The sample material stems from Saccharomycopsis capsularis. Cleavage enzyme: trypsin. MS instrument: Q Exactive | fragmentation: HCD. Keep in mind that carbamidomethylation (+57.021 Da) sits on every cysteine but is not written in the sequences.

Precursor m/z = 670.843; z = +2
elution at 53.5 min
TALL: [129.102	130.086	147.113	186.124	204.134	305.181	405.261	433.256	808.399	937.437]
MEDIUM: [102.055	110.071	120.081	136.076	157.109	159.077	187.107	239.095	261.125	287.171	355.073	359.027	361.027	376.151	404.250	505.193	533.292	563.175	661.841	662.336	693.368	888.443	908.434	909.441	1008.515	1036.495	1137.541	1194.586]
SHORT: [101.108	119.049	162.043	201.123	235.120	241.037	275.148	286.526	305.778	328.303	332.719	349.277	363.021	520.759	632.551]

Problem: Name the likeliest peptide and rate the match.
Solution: RYIPYDEVTGK
Match confidence: 0.99

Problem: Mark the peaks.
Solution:
y(1): 147.113
y(2): 204.134
y(3): 305.181
y(4): 404.250
y(5): 533.292
y(8): 908.434
b(3): 433.256
b(5): 693.368
b(6): 808.399
b(7): 937.437
b(8): 1036.495
b(9): 1137.541
b(10): 1194.586
y(1)-18: 129.102
y(1)-17: 130.086
y(2)-18: 186.124
y(2)-17: 187.107
y(3)-18: 287.171
a(3): 405.261
a(7): 909.441
a(8): 1008.515
p-18(2+): 661.841
p-17(2+): 662.336
int. TG: 159.077
int. VT: 201.123
int. PYD: 376.151
int. PYDE: 505.193
K immonium: 101.108
E immonium: 102.055
Y immonium: 136.076